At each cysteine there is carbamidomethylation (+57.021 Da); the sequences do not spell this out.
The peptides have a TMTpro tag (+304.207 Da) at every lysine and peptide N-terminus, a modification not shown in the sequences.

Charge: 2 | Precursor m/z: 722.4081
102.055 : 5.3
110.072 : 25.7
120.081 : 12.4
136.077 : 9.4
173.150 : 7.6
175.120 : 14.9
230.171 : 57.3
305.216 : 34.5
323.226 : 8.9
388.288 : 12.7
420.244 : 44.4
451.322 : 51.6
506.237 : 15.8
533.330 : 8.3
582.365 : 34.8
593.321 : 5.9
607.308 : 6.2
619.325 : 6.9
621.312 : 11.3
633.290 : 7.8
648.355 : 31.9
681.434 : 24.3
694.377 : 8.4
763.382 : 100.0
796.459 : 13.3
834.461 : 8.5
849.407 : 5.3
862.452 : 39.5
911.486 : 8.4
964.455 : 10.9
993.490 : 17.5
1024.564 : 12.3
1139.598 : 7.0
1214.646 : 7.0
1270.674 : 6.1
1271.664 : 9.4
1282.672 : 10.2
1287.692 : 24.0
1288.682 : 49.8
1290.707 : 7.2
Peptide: DLDDVMK
How sure: high, 99%
Competing matches: nothing close
Theoretical neutral mass: 1442.7936 Da
Error: +5.6 ppm
From protein: Leucine-rich repeat-containing protein 4B (Lrrc4b, P0C192)
Protein positions: 565-571
Annotation:
- 305.216: whole tag
- 420.244: b1
- 451.322: y1
- 533.330: b2
- 582.365: y2
- 648.355: b3
- 681.434: y3
- 763.382: b4
- 796.459: y4
- 834.461: a5
- 862.452: b5
- 911.486: y5
- 993.490: b6
- 1024.564: y6

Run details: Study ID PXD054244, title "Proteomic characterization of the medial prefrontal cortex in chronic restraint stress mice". The origin of the sample is Mus musculus. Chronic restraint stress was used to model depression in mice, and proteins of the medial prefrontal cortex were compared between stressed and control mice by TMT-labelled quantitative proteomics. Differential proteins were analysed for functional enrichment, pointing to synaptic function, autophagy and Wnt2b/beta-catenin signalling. Sample details: material: medial prefrontal cortex. Proteins were subjected to digestion with trypsin. Measured on Orbitrap Fusion Lumos.